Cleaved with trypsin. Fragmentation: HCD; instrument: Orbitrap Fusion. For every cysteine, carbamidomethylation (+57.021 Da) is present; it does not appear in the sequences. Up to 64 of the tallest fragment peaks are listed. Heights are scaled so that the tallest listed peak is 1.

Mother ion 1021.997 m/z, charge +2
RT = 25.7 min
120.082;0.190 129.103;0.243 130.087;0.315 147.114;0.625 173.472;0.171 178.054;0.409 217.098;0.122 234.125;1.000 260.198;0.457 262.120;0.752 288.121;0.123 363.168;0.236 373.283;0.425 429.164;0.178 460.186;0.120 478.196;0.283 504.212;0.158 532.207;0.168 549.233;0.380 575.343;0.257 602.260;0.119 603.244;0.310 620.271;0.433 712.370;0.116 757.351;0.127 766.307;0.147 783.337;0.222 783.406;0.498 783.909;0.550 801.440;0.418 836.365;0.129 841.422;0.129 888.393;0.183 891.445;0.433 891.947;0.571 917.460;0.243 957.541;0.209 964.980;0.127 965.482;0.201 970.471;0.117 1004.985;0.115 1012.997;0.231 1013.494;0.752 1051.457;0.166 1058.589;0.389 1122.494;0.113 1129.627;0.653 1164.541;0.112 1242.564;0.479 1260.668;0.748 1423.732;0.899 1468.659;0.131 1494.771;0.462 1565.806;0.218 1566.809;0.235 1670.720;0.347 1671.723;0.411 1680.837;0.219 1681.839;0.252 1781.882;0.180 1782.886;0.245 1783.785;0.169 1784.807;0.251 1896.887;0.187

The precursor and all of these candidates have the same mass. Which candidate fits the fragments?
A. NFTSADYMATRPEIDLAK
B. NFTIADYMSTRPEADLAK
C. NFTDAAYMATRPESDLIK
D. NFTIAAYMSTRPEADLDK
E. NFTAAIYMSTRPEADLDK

Pick C, NFTDAAYMATRPESDLIK. How many b and y ions does each candidate match? 8 for A, 8 for B, 28 for C, 8 for D and 8 for E.

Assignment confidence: 99%
Fragment ions:
ion	m/z
y1	147.114
y2	260.198
y3	373.283
y5	575.343
y7	801.440
y8	957.541
y9	1058.589
y10	1129.627
y11	1260.668
y12	1423.732
y12++	712.370
y13	1494.771
y14	1565.806
y14++	783.406
y15	1680.837
y16	1781.882
y16++	891.445
y17++	964.980
b2	262.120
b3	363.168
b4	478.196
b5	549.233
b6	620.271
b7	783.337
b11	1242.564
b13	1468.659
b15	1670.720
b17	1896.887
y1-H2O	129.103
y1-NH3	130.087
b4-H2O	460.186
b5-NH3	532.207
b6-H2O	602.260
b6-NH3	603.244
b7-NH3	766.307
a2	234.125
precursor-H2O++	1012.997
precursor-NH3++	1013.494
int. TDA	288.121
int. PESD	429.164
immonium F	120.082
y14++ isotope	783.909
y16++ isotope	891.947
y17++ isotope	965.482
y14 isotope	1566.809
b15 isotope	1671.723
y15 isotope	1681.839
y16 isotope	1782.886